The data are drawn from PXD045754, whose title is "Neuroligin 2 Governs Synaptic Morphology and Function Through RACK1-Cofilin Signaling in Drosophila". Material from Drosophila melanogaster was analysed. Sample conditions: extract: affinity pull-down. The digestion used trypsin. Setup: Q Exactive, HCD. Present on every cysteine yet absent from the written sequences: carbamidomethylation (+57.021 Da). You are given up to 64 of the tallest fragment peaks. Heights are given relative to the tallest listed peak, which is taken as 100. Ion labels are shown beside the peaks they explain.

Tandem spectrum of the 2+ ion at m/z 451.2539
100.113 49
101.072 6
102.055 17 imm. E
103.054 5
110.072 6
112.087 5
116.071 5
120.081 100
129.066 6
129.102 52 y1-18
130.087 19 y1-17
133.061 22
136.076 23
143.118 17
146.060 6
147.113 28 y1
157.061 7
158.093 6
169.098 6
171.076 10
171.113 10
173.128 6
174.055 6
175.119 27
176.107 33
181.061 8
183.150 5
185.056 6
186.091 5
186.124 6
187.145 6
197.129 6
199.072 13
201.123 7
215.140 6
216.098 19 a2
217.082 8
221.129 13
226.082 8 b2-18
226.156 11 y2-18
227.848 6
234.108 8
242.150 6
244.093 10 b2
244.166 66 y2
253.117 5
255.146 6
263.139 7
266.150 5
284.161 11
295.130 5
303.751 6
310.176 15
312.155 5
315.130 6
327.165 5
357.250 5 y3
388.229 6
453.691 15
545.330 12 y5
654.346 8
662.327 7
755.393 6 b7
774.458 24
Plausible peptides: {"NELSTLPK": "confident"}
Mods: none; Formula: C39H68N10O14; Calculated monoisotopic mass: 900.4916 Da; Error: +1.8 ppm; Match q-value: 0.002; Protein match: Ornithine aminotransferase, mitochondrial (Oat, Q9VW26); Taxon: Drosophila melanogaster; Stretches of unproven order: N1-E2, S4-T5